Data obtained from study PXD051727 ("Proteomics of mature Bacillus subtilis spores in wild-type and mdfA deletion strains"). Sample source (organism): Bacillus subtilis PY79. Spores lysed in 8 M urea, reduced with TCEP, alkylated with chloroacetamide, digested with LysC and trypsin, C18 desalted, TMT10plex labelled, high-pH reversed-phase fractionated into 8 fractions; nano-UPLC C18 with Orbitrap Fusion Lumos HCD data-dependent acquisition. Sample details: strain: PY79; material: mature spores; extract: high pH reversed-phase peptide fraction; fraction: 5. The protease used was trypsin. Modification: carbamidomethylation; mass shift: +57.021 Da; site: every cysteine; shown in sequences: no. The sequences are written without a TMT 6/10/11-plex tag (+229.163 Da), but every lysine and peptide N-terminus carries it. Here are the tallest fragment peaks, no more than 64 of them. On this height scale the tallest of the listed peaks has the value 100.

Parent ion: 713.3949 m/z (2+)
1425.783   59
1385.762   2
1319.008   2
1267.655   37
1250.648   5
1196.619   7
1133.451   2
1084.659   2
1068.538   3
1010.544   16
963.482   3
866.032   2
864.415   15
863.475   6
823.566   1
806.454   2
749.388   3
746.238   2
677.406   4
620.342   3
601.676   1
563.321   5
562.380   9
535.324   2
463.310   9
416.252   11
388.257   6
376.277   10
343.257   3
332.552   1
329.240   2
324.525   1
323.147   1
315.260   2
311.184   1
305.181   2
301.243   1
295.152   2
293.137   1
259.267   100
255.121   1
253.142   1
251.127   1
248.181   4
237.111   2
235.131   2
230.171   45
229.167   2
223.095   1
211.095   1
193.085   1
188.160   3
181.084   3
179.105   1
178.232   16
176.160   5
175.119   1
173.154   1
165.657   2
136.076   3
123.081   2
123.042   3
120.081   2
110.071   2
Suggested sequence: WFGEDVSK [99%]
Elemental formula: C61[13C]8H102N12[15N]2O18
Theoretical neutral mass: 1424.7706 Da
Error: +3.3 ppm
Cleavages seen: 7 of 7
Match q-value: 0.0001
From protein: L-cystine-binding protein TcyA (tcyA, P42199)
Taxon: Bacillus subtilis
Precursor neutral mass: 1424.775 Da
Stretches of unproven order: none
Fragment assignments:
ion	m/z
y_1	376.277
y_2	463.310
y_3	562.380
y_4	677.406
y_5	806.454
y_6	863.475
y_7	1010.544
b_1	416.252
b_2	563.321
b_3	620.342
b_4	749.388
b_5	864.415
b_6	963.482
a_1	388.257
a_2	535.324
p	1425.783
F immonium	120.081
whole tag	230.171